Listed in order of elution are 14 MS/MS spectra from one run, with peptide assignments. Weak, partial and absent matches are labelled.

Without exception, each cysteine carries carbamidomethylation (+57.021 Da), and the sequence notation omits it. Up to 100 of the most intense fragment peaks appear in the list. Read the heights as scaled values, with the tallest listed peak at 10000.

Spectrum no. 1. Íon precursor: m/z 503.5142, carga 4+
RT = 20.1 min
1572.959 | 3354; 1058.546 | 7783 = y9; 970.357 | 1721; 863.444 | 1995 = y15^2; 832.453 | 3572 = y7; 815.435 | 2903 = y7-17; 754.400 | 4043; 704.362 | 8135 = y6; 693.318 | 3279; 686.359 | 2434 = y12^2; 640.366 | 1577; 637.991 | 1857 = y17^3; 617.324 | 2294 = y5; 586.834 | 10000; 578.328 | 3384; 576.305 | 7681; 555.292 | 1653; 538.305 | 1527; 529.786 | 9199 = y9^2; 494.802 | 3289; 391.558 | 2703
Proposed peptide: VGEPEKAEIPEKSEELAR (0.90)

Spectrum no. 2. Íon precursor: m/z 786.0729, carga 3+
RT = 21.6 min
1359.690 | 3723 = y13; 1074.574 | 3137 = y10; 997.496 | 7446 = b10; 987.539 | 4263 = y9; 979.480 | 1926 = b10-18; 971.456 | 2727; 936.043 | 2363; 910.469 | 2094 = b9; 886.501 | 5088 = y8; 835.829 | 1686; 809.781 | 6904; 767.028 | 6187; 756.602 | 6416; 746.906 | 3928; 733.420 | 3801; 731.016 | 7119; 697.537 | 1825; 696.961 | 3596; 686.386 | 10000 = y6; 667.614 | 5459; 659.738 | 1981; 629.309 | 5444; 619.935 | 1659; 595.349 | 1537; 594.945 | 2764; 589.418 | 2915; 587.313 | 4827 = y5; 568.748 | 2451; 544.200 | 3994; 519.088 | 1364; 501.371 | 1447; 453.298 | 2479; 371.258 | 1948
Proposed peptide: KPQVPSDSASPSTSTTVVSEPVR (0.90)

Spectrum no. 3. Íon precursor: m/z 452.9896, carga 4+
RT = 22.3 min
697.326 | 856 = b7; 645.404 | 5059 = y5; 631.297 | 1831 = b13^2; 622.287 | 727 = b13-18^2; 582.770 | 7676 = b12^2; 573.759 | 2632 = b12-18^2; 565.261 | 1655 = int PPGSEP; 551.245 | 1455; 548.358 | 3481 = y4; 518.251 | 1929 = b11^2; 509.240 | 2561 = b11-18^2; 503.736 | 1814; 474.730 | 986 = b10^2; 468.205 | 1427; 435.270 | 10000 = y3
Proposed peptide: ASHDSAKPPGSEPILFR (0.90)

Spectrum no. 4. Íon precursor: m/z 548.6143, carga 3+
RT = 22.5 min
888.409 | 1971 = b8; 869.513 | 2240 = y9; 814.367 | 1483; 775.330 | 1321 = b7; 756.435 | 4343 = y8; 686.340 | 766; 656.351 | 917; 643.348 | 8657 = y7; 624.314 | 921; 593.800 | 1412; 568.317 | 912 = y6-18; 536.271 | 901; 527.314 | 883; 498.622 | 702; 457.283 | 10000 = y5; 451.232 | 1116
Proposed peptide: M(ox)TESNPVIIGEPGVGK (0.90)

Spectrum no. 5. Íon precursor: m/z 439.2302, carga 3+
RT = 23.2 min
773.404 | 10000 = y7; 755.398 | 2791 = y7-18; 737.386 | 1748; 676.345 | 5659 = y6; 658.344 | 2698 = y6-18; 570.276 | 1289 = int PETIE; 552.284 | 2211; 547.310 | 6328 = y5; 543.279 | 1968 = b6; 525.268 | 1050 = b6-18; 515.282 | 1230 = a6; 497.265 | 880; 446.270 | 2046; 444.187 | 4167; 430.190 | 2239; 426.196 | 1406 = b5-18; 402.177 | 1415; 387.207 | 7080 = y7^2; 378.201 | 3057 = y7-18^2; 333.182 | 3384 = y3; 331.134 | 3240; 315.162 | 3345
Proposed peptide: IASGDVPETIEGK (0.90)

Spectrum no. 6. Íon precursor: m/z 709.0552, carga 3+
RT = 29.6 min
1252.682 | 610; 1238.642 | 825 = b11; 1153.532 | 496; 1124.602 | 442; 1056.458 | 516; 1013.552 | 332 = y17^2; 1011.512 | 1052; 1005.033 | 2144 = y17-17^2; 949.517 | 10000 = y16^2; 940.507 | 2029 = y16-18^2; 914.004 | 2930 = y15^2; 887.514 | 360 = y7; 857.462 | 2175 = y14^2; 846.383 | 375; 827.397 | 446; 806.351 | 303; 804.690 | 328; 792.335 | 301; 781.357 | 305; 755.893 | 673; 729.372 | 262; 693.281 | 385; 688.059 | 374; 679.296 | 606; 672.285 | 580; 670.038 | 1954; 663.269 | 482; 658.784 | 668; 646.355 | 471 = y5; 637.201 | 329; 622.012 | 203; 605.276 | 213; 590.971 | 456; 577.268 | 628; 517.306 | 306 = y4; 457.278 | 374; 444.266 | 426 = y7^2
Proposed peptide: VQALSERLPEDIKEEIQK (0.90)

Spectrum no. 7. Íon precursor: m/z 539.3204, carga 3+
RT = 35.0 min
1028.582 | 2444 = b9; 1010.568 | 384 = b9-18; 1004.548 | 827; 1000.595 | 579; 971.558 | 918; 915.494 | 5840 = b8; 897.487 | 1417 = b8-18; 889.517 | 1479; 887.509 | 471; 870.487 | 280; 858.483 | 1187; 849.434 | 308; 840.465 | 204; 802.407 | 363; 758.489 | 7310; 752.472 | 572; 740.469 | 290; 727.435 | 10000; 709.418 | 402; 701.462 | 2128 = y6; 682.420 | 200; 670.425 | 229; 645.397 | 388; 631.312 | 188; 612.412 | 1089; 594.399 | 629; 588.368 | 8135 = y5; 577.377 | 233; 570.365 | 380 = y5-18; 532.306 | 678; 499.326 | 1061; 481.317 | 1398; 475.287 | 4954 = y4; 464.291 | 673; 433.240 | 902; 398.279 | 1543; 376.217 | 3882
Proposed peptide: MKKSIETPLLLNTK (0.60); or something unlisted (0.40)

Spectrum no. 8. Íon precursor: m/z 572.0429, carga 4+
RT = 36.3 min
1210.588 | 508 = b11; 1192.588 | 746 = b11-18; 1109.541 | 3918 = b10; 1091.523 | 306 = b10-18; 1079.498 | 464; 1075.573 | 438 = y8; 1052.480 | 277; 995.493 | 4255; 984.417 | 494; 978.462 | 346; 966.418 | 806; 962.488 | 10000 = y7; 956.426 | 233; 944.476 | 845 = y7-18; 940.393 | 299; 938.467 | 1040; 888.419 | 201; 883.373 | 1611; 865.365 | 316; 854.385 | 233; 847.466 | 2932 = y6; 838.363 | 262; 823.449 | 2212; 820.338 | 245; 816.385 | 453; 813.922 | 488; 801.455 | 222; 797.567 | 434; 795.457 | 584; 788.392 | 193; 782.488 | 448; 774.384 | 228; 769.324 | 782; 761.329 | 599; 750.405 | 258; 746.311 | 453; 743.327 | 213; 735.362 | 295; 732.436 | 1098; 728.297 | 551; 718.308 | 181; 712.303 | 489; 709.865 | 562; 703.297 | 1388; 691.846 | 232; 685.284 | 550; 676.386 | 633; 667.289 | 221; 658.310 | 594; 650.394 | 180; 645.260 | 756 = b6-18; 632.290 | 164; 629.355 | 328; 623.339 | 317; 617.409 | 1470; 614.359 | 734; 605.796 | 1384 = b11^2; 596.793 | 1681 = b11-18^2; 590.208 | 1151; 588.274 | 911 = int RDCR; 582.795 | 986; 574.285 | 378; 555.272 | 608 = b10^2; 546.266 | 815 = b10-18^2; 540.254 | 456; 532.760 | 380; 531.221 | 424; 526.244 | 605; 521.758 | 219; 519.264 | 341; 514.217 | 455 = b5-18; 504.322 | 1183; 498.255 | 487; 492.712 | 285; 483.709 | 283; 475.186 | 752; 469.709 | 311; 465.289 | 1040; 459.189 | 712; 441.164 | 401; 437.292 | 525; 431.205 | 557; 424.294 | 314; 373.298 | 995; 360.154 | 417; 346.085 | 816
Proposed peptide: VEESSMPVLHTLDIRDCRK (0.60); or something unlisted (0.40)

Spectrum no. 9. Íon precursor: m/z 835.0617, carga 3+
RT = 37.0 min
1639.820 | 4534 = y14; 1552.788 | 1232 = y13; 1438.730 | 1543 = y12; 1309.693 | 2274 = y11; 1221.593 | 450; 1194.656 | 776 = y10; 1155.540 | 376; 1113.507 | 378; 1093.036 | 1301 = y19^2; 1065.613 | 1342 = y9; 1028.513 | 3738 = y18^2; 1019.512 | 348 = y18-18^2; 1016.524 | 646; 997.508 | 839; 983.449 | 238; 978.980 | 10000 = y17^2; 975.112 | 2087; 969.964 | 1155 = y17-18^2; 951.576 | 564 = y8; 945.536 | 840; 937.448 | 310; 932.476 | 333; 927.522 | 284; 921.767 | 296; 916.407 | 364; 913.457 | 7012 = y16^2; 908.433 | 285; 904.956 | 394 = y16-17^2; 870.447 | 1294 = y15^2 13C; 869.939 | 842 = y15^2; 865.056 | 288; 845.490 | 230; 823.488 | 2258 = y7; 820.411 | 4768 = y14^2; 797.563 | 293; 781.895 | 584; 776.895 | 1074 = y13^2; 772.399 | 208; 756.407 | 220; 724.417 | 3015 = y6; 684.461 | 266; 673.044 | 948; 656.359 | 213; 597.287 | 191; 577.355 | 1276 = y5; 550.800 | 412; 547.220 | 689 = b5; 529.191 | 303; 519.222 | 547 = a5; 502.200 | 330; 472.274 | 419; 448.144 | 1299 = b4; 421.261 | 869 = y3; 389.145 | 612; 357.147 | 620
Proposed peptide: TGCEVMSVSNEDENKVFGVVFR (0.99)

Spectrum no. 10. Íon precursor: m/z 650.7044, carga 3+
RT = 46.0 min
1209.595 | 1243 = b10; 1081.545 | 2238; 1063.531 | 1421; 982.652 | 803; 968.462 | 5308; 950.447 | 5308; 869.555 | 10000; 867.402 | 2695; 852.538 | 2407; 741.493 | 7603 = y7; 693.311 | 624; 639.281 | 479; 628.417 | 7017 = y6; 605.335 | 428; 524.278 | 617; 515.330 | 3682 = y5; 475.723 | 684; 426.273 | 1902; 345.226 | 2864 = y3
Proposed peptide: VLEDQMFKFALLIGLGR (0.90)

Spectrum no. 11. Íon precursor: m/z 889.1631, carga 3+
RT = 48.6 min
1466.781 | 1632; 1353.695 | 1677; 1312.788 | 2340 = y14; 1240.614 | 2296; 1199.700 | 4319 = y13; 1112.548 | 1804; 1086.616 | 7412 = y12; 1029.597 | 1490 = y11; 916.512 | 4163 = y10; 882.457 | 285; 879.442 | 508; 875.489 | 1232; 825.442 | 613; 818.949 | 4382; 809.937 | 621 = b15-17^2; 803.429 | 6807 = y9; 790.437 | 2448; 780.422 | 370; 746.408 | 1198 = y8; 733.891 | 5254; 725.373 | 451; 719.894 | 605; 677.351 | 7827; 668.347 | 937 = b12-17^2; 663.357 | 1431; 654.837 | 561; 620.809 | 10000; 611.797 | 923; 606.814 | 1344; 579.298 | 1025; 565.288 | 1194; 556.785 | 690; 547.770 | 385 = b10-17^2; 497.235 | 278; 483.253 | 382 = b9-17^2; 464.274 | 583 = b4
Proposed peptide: RLGHNFVGTEQILLGLIGEGTGIAAK at M+1 (0.90)

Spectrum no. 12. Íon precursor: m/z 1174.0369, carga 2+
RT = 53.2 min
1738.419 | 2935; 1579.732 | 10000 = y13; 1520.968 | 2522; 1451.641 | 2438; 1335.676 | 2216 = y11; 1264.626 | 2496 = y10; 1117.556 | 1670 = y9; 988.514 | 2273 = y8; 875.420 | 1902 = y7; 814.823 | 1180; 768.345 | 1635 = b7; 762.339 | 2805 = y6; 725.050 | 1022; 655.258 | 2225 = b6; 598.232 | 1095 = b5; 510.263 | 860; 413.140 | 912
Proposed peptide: (pyro)-QIDEEGIEDAFELLNETNER (0.90)

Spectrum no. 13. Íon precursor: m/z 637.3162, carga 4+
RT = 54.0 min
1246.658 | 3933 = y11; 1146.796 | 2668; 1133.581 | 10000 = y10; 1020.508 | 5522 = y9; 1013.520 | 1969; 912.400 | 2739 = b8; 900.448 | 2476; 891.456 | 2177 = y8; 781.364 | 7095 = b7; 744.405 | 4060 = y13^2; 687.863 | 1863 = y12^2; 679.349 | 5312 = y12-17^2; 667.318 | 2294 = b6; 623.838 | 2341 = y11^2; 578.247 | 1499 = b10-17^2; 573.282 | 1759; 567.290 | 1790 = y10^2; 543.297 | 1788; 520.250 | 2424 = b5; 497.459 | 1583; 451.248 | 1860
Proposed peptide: AHPDVFNMM(ox)LQILEDGRLTDSK (0.85); or something unlisted (0.15)

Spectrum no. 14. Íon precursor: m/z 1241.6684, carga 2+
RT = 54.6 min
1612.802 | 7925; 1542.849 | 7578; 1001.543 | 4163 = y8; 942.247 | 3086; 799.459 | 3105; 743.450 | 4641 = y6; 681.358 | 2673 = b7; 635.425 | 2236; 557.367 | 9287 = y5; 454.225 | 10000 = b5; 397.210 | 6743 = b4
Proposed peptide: (pyro)-QTLAGLNPYSIQLVEEWPLISK (0.90)

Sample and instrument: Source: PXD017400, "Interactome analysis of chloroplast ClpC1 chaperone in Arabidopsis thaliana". This one is from Arabidopsis thaliana. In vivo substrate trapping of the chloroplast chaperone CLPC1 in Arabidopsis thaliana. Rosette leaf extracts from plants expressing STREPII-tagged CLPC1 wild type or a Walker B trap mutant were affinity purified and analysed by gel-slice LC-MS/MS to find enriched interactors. Sample conditions: material: rosette leaf, StrepTactin affinity eluate. Cleavage enzyme: trypsin. The mass spectrometer was Q Exactive.